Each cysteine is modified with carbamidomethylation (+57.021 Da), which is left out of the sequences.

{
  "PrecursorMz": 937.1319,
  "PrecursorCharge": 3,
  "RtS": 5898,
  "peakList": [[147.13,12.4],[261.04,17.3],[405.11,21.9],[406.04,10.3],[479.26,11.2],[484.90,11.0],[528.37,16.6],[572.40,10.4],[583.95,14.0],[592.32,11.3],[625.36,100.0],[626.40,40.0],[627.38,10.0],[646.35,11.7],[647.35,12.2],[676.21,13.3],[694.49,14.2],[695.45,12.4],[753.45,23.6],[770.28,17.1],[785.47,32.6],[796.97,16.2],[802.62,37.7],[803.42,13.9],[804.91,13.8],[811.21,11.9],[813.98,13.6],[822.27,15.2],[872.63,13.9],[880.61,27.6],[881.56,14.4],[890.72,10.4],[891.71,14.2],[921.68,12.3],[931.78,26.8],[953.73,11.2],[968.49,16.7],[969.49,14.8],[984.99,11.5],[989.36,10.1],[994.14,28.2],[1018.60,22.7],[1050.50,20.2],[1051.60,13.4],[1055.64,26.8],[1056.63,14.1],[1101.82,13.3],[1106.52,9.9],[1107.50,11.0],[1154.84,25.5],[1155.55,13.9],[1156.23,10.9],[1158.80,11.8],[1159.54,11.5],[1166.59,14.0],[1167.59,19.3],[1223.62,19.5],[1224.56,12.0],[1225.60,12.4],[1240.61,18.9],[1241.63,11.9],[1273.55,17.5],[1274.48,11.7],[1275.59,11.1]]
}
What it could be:
1) CFN(-nh3)PPPKPEPFQFGQSSQKPPVAGGK	70%
Peak identities:
147.13  y1
261.04  y3
528.37  y6
625.36  y7
753.45  y8
881.56  y9
968.49  y10
484.90  y10++
1055.64  y11
592.32  y12++
1240.61  y13
694.49  y14++
880.61  y17++
1154.84  y22++
802.62  y23+++
405.11  b3
1050.50  b9
785.47  b13++
813.98  b14++
921.68  b16++
1166.59  y12-NH3
1223.62  y13-NH3
804.91  b14-H2O++
626.40  y7 M+1
1051.60  b9 M+1
1056.63  y11 M+1
1224.56  y13-NH3 M+1
1241.63  y13 M+1

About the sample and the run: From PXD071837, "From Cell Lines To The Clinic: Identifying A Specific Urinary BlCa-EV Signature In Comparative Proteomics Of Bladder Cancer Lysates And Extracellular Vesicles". Source species: Homo sapiens. The digesting enzyme was trypsin. The peptide ions were fragmented by HCD; the mass spectrometer was Orbitrap Eclipse. Fragment masses are of low resolution, good to about 0.5 m/z.